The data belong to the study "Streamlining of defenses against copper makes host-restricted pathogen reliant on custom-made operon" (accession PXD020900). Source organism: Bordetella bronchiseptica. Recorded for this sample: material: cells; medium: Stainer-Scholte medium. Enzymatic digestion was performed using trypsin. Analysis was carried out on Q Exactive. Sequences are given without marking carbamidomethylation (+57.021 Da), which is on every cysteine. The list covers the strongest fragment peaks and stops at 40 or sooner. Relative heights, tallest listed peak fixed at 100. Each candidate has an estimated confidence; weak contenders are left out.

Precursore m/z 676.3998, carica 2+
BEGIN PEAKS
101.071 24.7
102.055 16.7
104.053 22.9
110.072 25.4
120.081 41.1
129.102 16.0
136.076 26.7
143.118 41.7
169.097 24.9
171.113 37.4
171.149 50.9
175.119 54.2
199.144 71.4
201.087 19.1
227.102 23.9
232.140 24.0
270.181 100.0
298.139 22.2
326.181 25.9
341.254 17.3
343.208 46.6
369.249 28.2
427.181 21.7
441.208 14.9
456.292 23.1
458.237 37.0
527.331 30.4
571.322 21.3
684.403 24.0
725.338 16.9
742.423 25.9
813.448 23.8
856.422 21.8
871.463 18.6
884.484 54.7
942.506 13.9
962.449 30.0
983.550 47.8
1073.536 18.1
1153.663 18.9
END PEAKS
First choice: VVAVVAEILPEGR
Match probability: 99%
Other contenders: -
Modified residues: none
Error: -1.5 ppm
Explained intensity: 59%
Source protein: Cell division protein FtsA (ftsA, A0ABR4RBD5)
Position in protein: 19-31
Species: Bordetella bronchiseptica
Observed mass: 1350.785 Da
Peaks accounted for: 102.055 Imm-E; 143.118 internal-VA-28; 171.113 internal-VA; 171.149 a2; 175.119 y1; 199.144 b2; 201.087 internal-AE; 227.102 internal-PE; 232.140 y2; 270.181 b3; 341.254 a4; 369.249 b4; 441.208 y4-17; 458.237 y4; 571.322 y5; 684.403 y6; 813.448 y7; 884.484 y8; 983.550 y9; 1153.663 y11